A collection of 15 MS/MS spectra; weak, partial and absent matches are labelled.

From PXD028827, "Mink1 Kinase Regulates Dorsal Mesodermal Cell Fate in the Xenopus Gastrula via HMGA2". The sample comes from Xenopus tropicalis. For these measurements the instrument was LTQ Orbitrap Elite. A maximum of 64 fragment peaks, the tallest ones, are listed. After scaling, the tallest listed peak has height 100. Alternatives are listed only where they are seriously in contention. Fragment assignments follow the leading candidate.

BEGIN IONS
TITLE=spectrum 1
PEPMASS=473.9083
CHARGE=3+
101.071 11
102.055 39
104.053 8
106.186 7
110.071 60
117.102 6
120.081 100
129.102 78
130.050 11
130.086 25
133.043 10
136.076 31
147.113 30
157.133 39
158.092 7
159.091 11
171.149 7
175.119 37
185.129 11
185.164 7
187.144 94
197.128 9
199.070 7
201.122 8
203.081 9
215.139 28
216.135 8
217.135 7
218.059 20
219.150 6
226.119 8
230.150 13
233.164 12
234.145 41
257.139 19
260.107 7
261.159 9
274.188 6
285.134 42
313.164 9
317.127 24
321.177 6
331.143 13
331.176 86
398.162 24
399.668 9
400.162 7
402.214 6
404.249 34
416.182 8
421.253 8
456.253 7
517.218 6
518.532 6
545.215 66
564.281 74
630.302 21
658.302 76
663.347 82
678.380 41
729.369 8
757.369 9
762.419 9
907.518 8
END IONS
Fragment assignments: 147.113: y(1)+; 234.145: y(2)+; 404.249: y(4)+; 564.281: y(5)+; 663.347: y(6)+; 762.419: y(7)+; 285.134: b(2)+; 545.215: b(4)+; 658.302: b(5)+; 757.369: b(6)+; 129.102: y(1)-H2O+; 130.086: y(1)-NH3+; 216.135: y(2)-H2O+; 398.162: b(3)-H2O+; 257.139: a(2)+; 517.218: a(4)+; 630.302: a(5)+; 729.369: a(6)+; 201.122: int(LS); 218.059: int(C(+57.02)G); 260.107: int(VC(+57.02)); 317.127: int(VC(+57.02)G); 331.143: int(C(+57.02)GL); 102.055: imm E; 104.053: imm M; 110.071: imm H; 120.081: imm F; 133.043: imm C(cam)
ID: HFMELVVC(+57.02)GLSK
Confidence: secure
Modified residues: carbamidomethylation on C8
Formula: C63H102N16O17S2
Precursor error: -1.4 ppm
Precursor neutral mass: 1418.703 Da

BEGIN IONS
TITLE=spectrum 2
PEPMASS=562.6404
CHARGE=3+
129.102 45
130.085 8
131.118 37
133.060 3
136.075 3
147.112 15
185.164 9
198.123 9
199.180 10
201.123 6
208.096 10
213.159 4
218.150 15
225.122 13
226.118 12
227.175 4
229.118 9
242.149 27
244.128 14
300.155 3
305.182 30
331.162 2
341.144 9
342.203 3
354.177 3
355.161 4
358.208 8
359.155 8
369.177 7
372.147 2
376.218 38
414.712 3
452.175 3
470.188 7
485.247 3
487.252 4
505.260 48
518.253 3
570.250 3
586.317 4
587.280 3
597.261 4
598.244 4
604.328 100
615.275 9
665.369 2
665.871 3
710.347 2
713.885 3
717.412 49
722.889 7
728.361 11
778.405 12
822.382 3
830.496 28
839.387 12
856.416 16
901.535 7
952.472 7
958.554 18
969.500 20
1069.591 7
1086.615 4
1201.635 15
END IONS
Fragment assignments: 147.112: y(1)+; 218.150: y(2)+; 305.182: y(3)+; 376.218: y(4)+; 505.260: y(5)+; 604.328: y(6)+; 717.412: y(7)+; 830.496: y(8)+; 901.535: y(9)+; 958.554: y(10)+; 1086.615: y(11)+; 1201.635: y(12)+; 665.369: y(13)++; 722.889: y(14)++; 242.149: b(2)+; 728.361: b(6)+; 856.416: b(8)+; 969.500: b(9)+; 485.247: b(9)++; 129.102: y(1)-H2O+; 130.085: y(1)-NH3+; 201.123: y(2)-NH3+; 358.208: y(4)-H2O+; 487.252: y(5)-H2O+; 244.128: y(5)-H2O++; 586.317: y(6)-H2O+; 1069.591: y(11)-NH3+; 713.885: y(14)-H2O++; 778.405: y(15)-NH3++; 225.122: b(2)-NH3+; 710.347: b(6)-H2O+; 839.387: b(8)-NH3+; 952.472: b(9)-NH3+; 185.164: int(IV-CO); 199.180: int(LI-CO); 213.159: int(IV); 227.175: int(LI); 229.118: int(VE); 300.155: int(VEA); 342.203: int(IVE); 359.155: int(N(+0.98)KD); 372.147: int(DQGA); 665.871: y(13)++ isotope
ID: LQN(+0.98)KDQGALIVEASAK
Confidence: probable
Modified residues: deamidation on N3
Formula: C72H124N20O26
Precursor error: -0.1 ppm
Precursor neutral mass: 1684.899 Da

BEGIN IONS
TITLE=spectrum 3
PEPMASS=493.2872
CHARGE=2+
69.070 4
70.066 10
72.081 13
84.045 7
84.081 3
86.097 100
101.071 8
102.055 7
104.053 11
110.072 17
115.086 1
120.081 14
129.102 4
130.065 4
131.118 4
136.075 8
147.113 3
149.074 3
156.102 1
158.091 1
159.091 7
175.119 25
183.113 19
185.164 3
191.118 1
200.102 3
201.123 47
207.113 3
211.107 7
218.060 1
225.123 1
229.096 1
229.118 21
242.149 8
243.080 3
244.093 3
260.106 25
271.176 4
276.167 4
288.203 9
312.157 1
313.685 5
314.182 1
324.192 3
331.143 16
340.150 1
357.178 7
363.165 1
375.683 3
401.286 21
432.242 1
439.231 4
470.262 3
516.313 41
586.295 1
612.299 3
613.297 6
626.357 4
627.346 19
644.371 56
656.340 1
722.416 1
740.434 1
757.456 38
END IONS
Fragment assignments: 175.119: y(1)+; 288.203: y(2)+; 401.286: y(3)+; 516.313: y(4)+; 644.371: y(5)+; 757.456: y(6)+; 229.118: b(2)+; 470.262: b(4)+; 158.091: y(1)-NH3+; 271.176: y(2)-NH3+; 627.346: y(5)-NH3+; 740.434: y(6)-NH3+; 211.107: b(2)-H2O+; 324.192: b(3)-H2O+; 102.055: a(1)+; 201.123: a(2)+; 242.149: int(IQ); 244.093: int(QN(+0.98)); 357.178: int(IQN(+0.98)); 72.081: imm V; 84.045: imm E-H2O; 86.097: imm L/I; 101.071: imm Q
ID: EVIQN(+0.98)IIR
Confidence: secure
Modified residues: deamidation on N5
Formula: C43H76N12O14
Precursor error: -0.6 ppm
Precursor neutral mass: 984.560 Da

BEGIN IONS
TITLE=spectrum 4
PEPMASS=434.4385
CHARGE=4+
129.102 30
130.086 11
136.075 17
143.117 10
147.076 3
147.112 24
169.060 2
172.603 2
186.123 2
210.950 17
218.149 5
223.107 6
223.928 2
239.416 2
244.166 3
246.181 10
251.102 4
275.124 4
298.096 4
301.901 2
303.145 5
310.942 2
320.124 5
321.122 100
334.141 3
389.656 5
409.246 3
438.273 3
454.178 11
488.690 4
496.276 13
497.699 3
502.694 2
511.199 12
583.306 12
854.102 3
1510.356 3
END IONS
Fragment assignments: 147.112: y(1)+; 246.181: y(2)+; 409.246: y(3)+; 496.276: y(4)+; 583.306: y(5)+; 298.096: b(2)+; 389.656: b(6)++; 454.178: b(7)++; 511.199: b(8)++; 129.102: y(1)-H2O+; 130.086: y(1)-NH3+; 136.075: imm Y
ID: HC(+57.02)QSHQENMSSYVK
Confidence: secure
Modified residues: carbamidomethylation on C2
Formula: C70H107N23O25S2
Precursor error: -0.1 ppm
Precursor neutral mass: 1733.725 Da

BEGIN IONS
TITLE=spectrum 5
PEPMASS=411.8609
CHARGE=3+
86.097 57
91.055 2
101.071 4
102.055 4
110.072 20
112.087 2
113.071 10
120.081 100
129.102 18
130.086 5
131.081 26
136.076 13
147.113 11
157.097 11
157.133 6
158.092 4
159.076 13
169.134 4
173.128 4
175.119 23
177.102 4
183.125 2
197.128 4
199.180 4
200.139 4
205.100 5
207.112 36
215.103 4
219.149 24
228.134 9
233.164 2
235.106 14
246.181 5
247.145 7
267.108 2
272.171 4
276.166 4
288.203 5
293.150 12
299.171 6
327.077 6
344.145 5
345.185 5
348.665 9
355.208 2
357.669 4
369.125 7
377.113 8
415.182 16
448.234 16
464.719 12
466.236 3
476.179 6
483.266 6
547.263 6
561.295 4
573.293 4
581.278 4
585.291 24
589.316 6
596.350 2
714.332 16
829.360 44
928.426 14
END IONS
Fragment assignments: 175.119: y(1)+; 288.203: y(2)+; 448.234: y(3)+; 585.291: y(4)+; 293.150: y(4)++; 714.332: y(5)+; 357.669: y(5)++; 829.360: y(6)+; 415.182: y(6)++; 928.426: y(7)+; 464.719: y(7)++; 159.076: b(2)+; 158.092: y(1)-NH3+; 348.665: y(5)-H2O++; 131.081: a(2)+; 207.112: int(SF-CO); 215.103: int(VD); 219.149: int(FV-CO); 235.106: int(SF); 247.145: int(FV); 267.108: int(EH); 344.145: int(VDE); 86.097: imm L/I; 102.055: imm E; 110.072: imm H; 112.087: imm R-NH3; 120.081: imm F
ID: ASFVDEHC(+57.02)IR
Confidence: secure
Modified residues: carbamidomethylation on C8
Formula: C52H80N16O17S
Precursor error: +0.1 ppm
Precursor neutral mass: 1232.561 Da

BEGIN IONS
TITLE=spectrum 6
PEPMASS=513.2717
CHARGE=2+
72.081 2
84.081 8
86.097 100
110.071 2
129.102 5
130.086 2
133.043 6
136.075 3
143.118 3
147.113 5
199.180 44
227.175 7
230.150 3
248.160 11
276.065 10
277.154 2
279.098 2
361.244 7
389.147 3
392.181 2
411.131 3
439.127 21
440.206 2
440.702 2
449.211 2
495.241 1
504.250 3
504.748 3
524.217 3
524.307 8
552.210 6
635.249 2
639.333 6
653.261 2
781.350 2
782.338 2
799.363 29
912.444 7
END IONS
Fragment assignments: 147.113: y(1)+; 248.160: y(2)+; 361.244: y(3)+; 524.307: y(4)+; 639.333: y(5)+; 799.363: y(6)+; 912.444: y(7)+; 227.175: b(2)+; 129.102: y(1)-H2O+; 130.086: y(1)-NH3+; 230.150: y(2)-H2O+; 781.350: y(6)-H2O+; 782.338: y(6)-NH3+; 199.180: a(2)+; 276.065: int(C(+57.02)D); 277.154: int(YL); 279.098: int(DY); 389.147: int(LC(+57.02)D); 392.181: int(DYL); 439.127: int(C(+57.02)DY); 552.210: int(LC(+57.02)DY); 84.081: imm K-NH3; 86.097: imm L/I; 133.043: imm C(cam); 136.075: imm Y
ID: LLC(+57.02)DYLTK
Confidence: secure
Modified residues: carbamidomethylation on C3
Formula: C46H76N10O14S
Precursor error: +2.5 ppm
Precursor neutral mass: 1024.529 Da

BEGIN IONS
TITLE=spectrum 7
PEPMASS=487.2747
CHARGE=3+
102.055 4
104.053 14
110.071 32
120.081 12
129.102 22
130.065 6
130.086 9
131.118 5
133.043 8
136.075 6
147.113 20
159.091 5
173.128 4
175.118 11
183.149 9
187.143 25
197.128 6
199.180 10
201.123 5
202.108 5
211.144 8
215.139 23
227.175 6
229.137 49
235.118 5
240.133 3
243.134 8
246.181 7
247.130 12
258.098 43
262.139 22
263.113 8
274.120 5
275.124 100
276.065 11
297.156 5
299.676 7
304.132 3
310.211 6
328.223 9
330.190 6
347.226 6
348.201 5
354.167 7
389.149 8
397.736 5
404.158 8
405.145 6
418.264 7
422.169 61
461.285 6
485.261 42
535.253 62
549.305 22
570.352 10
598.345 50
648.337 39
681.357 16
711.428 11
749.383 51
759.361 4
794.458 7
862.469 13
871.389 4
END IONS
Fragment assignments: 147.113: y(1)+; 262.139: y(2)+; 422.169: y(3)+; 535.253: y(4)+; 648.337: y(5)+; 749.383: y(6)+; 862.469: y(7)+; 275.124: b(2)+; 485.261: b(4)+; 243.134: b(4)++; 598.345: b(5)+; 299.676: b(5)++; 711.428: b(6)+; 129.102: y(1)-H2O+; 130.086: y(1)-NH3+; 404.158: y(3)-H2O+; 405.145: y(3)-NH3+; 354.167: b(3)-H2O+; 794.458: b(7)-H2O+; 397.736: b(7)-H2O++; 247.130: a(2)+; 570.352: a(5)+; 183.149: int(PL-CO); 187.143: int(LT-CO); 197.128: int(LT-H2O); 199.180: int(LL-CO); 211.144: int(PL); 215.139: int(LT); 227.175: int(LL); 235.118: int(HP); 274.120: int(LC(+57.02)); 276.065: int(C(+57.02)D); 310.211: int(LLT-H2O); 328.223: int(LLT); 348.201: int(HPL); 389.149: int(LC(+57.02)D); 461.285: int(HPLL); 110.071: imm H; 133.043: imm C(cam)
ID: HHPLLLTLLC(+57.02)DK
Confidence: secure
Modified residues: carbamidomethylation on C10
Formula: C66H110N18O17S
Precursor error: +0.4 ppm
Precursor neutral mass: 1458.802 Da

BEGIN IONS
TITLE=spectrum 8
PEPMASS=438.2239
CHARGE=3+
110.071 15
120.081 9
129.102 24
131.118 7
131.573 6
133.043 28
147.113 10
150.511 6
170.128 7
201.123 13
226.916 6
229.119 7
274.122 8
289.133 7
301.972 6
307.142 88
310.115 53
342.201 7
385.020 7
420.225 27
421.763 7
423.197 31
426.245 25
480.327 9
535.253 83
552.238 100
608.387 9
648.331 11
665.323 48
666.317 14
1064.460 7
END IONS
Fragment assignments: 147.113: y(1)+; 307.142: y(2)+; 420.225: y(3)+; 535.253: y(4)+; 648.331: y(5)+; 310.115: b(3)+; 423.197: b(4)+; 552.238: b(5)+; 665.323: b(6)+; 129.102: y(1)-H2O+; 289.133: y(2)-H2O+; 201.123: int(ID-CO); 229.119: int(ID); 274.122: int(IC(+57.02)); 342.201: int(IID); 110.071: imm H; 133.043: imm C(cam); 666.317: b(6)+ isotope
ID: DGHLEIIDIC(+57.02)K
Confidence: secure
Modified residues: carbamidomethylation on C10
Formula: C56H93N15O19S
Precursor error: +0.4 ppm
Precursor neutral mass: 1311.650 Da

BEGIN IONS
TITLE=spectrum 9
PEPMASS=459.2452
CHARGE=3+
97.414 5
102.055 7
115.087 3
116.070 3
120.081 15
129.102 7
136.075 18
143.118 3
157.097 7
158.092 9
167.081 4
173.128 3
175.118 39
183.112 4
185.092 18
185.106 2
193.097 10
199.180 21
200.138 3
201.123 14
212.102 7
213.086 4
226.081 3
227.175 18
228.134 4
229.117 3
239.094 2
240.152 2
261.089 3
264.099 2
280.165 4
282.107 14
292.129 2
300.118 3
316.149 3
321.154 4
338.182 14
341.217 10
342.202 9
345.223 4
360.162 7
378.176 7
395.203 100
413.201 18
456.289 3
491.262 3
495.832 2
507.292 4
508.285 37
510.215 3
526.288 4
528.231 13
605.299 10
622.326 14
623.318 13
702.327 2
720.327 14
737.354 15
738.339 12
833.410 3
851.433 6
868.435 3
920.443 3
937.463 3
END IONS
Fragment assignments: 175.118: y(1)+; 338.182: y(2)+; 395.203: y(3)+; 508.285: y(4)+; 622.326: y(5)+; 737.354: y(6)+; 937.463: y(8)+; 227.175: b(2)+; 342.202: b(3)+; 526.288: b(5)+; 868.435: b(8)+; 158.092: y(1)-NH3+; 321.154: y(2)-NH3+; 378.176: y(3)-NH3+; 491.262: y(4)-NH3+; 605.299: y(5)-NH3+; 720.327: y(6)-NH3+; 833.410: y(7)-NH3+; 920.443: y(8)-NH3+; 199.180: a(2)+; 157.097: int(PS-CO); 167.081: int(PS-H2O); 173.128: int(SL-CO); 183.112: int(SL-H2O); 185.092: int(PS); 200.138: int(NL-CO); 201.123: int(SL); 213.086: int(N(+0.98)P); 228.134: int(NL); 229.117: int(LN(+0.98)); 282.107: int(N(+0.98)PS-H2O); 300.118: int(N(+0.98)PS); 316.149: int(SLD); 413.201: int(LN(+0.98)PS); 136.075: imm Y
ID: ILN(+0.98)PSLDNLGYR
Confidence: uncertain
Also possible: ILNPSLDN(+0.98)LGYR - uncertain
Precursor neutral mass: 1374.714 Da

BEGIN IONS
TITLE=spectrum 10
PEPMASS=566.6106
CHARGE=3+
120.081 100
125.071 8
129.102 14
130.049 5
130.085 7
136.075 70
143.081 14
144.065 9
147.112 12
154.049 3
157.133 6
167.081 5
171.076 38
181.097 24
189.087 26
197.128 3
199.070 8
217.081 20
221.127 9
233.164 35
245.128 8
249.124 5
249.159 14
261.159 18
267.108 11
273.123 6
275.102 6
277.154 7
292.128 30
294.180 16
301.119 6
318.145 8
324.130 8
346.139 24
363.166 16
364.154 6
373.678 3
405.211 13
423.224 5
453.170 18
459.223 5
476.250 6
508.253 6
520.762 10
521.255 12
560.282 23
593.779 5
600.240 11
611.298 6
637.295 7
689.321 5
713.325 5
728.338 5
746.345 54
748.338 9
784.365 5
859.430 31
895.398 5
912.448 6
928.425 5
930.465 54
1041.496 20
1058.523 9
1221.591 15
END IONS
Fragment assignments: 147.112: y(1)+; 294.180: y(2)+; 423.224: y(3)+; 560.282: y(4)+; 689.321: y(5)+; 746.345: y(6)+; 373.678: y(6)++; 859.430: y(7)+; 930.465: y(8)+; 1058.523: y(9)+; 1221.591: y(10)+; 611.298: y(10)++; 217.081: b(2)+; 364.154: b(3)+; 129.102: y(1)-H2O+; 130.085: y(1)-NH3+; 277.154: y(2)-NH3+; 405.211: y(3)-H2O+; 728.338: y(6)-H2O+; 912.448: y(8)-H2O+; 1041.496: y(9)-NH3+; 520.762: y(9)-H2O++; 521.255: y(9)-NH3++; 199.070: b(2)-H2O+; 346.139: b(3)-H2O+; 459.223: b(4)-H2O+; 189.087: a(2)+; 221.127: int(TF-CO); 233.164: int(FL-CO); 249.124: int(TF); 261.159: int(FL); 267.108: int(EH); 292.128: int(YQ); 324.130: int(GEH); 363.166: int(YQA); 453.170: int(GEHE); 476.250: int(LYQA); 120.081: imm F; 136.075: imm Y
ID: N(+0.98)TFLYQAIGEHEFK
Confidence: secure
Modified residues: deamidation on N1
Formula: C79H112N18O24
Precursor error: +0.2 ppm
Precursor neutral mass: 1696.810 Da

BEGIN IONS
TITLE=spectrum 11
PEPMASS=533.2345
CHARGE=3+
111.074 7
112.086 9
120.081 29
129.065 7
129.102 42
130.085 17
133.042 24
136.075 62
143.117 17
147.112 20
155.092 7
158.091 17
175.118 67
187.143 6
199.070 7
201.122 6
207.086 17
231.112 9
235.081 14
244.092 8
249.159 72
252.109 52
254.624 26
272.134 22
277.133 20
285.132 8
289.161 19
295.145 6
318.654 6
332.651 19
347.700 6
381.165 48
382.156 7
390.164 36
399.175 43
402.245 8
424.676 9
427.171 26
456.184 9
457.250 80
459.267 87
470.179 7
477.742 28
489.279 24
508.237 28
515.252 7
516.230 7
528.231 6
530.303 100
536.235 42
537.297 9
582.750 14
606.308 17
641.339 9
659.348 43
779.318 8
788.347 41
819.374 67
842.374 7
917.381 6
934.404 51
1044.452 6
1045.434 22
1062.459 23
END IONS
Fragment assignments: 175.118: y(1)+; 289.161: y(2)+; 402.245: y(3)+; 459.267: y(4)+; 530.303: y(5)+; 659.348: y(6)+; 819.374: y(7)+; 934.404: y(8)+; 1062.459: y(9)+; 252.109: b(2)+; 399.175: b(3)+; 536.235: b(4)+; 332.651: b(5)++; 779.318: b(6)+; 390.164: b(6)++; 470.179: b(7)++; 158.091: y(1)-NH3+; 272.134: y(2)-NH3+; 641.339: y(6)-H2O+; 917.381: y(8)-NH3+; 1044.452: y(9)-H2O+; 1045.434: y(9)-NH3+; 235.081: b(2)-NH3+; 381.165: b(3)-H2O+; 508.237: a(4)+; 129.065: int(AG); 244.092: int(QD); 285.132: int(FH); 112.086: imm R-NH3; 120.081: imm F; 133.042: imm C(cam)
ID: HNFHQDC(+57.02)EAGLNR
Confidence: secure
Modified residues: carbamidomethylation on C7
Formula: C65H96N24O22S
Precursor error: -2.2 ppm
Precursor neutral mass: 1596.682 Da

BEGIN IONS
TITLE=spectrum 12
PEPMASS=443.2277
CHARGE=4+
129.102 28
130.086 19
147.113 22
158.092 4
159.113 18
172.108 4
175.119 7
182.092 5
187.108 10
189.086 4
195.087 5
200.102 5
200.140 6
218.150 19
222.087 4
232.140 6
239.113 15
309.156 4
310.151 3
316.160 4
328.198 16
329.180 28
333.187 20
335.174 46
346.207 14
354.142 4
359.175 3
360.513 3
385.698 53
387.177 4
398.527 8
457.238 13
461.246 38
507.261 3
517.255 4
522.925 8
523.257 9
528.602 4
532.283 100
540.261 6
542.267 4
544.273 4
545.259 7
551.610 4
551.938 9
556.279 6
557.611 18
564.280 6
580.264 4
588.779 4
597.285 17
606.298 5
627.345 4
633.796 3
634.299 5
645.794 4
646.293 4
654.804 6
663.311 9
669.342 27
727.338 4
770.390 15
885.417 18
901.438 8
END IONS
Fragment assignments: 175.119: y(1)+; 232.140: y(2)+; 333.187: y(3)+; 461.246: y(4)+; 532.283: y(5)+; 669.342: y(6)+; 335.174: y(6)++; 770.390: y(7)+; 385.698: y(7)++; 885.417: y(8)+; 507.261: y(9)++; 564.280: y(10)++; 528.602: y(14)+++; 557.611: y(15)+++; 187.108: b(2)+; 158.092: y(1)-NH3+; 316.160: y(3)-NH3+; 159.113: a(2)+; 172.108: int(AQ-CO); 200.102: int(AQ); 200.140: int(AK); 239.113: int(TH); 310.151: int(THA); 329.180: int(Q(+0.98)AK); 354.142: int(DTH); 457.238: int(QQ(+0.98)AK)
ID: VSQQ(+0.98)AKNKDTHAQTGR
Confidence: uncertain
Also possible: VSQ(+0.98)QAKNKDTHAQTGR - outside chance; VSQQAKN(+0.98)KDTHAQTGR - outside chance
Precursor neutral mass: 1768.882 Da

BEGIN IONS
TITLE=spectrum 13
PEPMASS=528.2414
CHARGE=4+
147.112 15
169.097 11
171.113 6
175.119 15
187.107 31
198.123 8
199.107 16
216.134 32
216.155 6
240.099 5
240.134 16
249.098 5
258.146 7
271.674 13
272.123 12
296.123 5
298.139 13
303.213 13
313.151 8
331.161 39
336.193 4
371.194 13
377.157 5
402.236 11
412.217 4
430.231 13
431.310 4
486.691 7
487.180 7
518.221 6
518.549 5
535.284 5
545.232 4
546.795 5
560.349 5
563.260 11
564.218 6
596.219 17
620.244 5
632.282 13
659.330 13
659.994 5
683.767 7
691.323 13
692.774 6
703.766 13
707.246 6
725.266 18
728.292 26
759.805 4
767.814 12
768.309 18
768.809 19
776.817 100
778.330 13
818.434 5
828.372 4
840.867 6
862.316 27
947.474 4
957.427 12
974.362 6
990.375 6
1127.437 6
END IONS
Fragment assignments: 147.112: y(1)+; 596.219: y(4)+; 725.266: y(5)+; 862.316: y(6)+; 990.375: y(7)+; 1127.437: y(8)+; 564.218: y(8)++; 692.774: y(10)++; 728.292: y(11)++; 776.817: y(12)++; 518.221: y(12)+++; 840.867: y(13)++; 632.282: y(15)+++; 216.134: b(2)+; 331.161: b(3)+; 430.231: b(4)+; 258.146: y(2)-H2O+; 707.246: y(5)-H2O+; 486.691: y(7)-H2O++; 487.180: y(7)-NH3++; 683.767: y(10)-H2O++; 767.814: y(12)-H2O++; 768.309: y(12)-NH3++; 198.123: b(2)-H2O+; 199.107: b(2)-NH3+; 313.151: b(3)-H2O+; 412.217: b(4)-H2O+; 402.236: a(4)+; 169.097: int(PA); 298.139: int(PAE); 563.260: int(PAEQH); 691.323: int(PAEQHQ); 518.549: y(12)+++ isotope; 768.809: y(12)-NH3++ isotope
ID: SKDVKPAEQHQHEC(+57.02)C(+57.02)Q(+0.98)K
Confidence: secure
Modified residues: carbamidomethylation on C14, carbamidomethylation on C15 and deamidation on Q16
Formula: C85H136N28O31S2
Precursor error: -0.1 ppm
Precursor neutral mass: 2108.936 Da

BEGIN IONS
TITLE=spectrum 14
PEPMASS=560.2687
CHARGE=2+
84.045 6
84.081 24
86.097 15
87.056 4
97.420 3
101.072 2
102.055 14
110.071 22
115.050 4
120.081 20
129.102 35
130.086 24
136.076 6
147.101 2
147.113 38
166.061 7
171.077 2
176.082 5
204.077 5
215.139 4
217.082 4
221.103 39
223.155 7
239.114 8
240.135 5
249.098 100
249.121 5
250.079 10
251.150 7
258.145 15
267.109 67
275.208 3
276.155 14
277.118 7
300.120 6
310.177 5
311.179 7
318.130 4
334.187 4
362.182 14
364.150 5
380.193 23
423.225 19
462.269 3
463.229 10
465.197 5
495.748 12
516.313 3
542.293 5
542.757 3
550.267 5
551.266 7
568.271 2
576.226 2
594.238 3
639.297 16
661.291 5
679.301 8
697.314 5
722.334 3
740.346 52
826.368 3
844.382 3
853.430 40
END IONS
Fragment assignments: 147.113: y(1)+; 276.155: y(2)+; 423.225: y(3)+; 639.297: y(5)+; 740.346: y(6)+; 853.430: y(7)+; 495.748: y(8)++; 267.109: b(2)+; 380.193: b(3)+; 568.271: b(5)+; 697.314: b(6)+; 844.382: b(7)+; 129.102: y(1)-H2O+; 130.086: y(1)-NH3+; 258.145: y(2)-H2O+; 722.334: y(6)-H2O+; 249.098: b(2)-H2O+; 250.079: b(2)-NH3+; 362.182: b(3)-H2O+; 463.229: b(4)-H2O+; 550.267: b(5)-H2O+; 679.301: b(6)-H2O+; 826.368: b(7)-H2O+; 102.055: a(1)+; 239.114: a(2)+; 551.266: precursor-H2O++; 215.139: int(IT); 217.082: int(SE); 223.155: int(HI-CO); 249.121: int(EF-CO); 251.150: int(HI); 277.118: int(EF); 300.120: int(TSE-H2O); 318.130: int(TSE); 364.150: int(SEF); 465.197: int(TSEF); 84.045: imm E-H2O; 84.081: imm K-NH3; 86.097: imm L/I; 110.071: imm H; 120.081: imm F
ID: Q(+0.98)HITSEFEK
Confidence: secure
Modified residues: deamidation on Q1
Formula: C49H74N12O18
Precursor error: -1.4 ppm
Precursor neutral mass: 1118.523 Da

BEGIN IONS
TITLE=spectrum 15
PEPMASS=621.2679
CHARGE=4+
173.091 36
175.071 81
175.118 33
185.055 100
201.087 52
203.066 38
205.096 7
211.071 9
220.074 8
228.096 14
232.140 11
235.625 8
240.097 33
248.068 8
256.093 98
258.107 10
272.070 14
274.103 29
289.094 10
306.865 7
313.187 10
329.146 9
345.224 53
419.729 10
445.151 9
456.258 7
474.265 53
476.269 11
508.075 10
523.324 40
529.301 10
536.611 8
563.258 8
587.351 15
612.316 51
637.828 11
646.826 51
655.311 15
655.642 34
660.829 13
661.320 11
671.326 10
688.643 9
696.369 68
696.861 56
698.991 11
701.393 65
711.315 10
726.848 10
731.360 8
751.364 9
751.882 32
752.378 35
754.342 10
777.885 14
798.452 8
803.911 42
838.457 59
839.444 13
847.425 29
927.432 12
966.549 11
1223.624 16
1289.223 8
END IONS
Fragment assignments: 175.118: y(1)+; 232.140: y(2)+; 345.224: y(3)+; 474.265: y(4)+; 587.351: y(5)+; 701.393: y(6)+; 838.457: y(7)+; 419.729: y(7)++; 966.549: y(8)+; 1223.624: y(10)+; 612.316: y(10)++; 203.066: b(2)+; 274.103: b(3)+; 456.258: y(4)-H2O+; 646.826: y(11)-H3PO4++; 696.369: y(12)-H3PO4++; 803.911: y(14)-H3PO4++; 847.425: y(15)-H3PO4++; 927.432: y(16)-H3PO4++; 185.055: b(2)-H2O+; 256.093: b(3)-H2O+; 175.071: a(2)+; 173.091: int(AE-CO); 201.087: int(AE); 220.074: int(C(+57.02)S-CO); 240.097: int(EQ-H2O); 248.068: int(C(+57.02)S); 258.107: int(EQ); 289.094: int(QC(+57.02)); 329.146: int(AEQ); 696.861: y(12)-H3PO4++ isotope
ID: DSAEQC(+57.02)SSQVS(+79.97)PC(+57.02)KHNIELGR
Confidence: secure
Modified residues: carbamidomethylation on C6, phosphorylation on S11 and carbamidomethylation on C13
Formula: C95H157N32O40PS2
Precursor error: +0.4 ppm
Precursor neutral mass: 2481.042 Da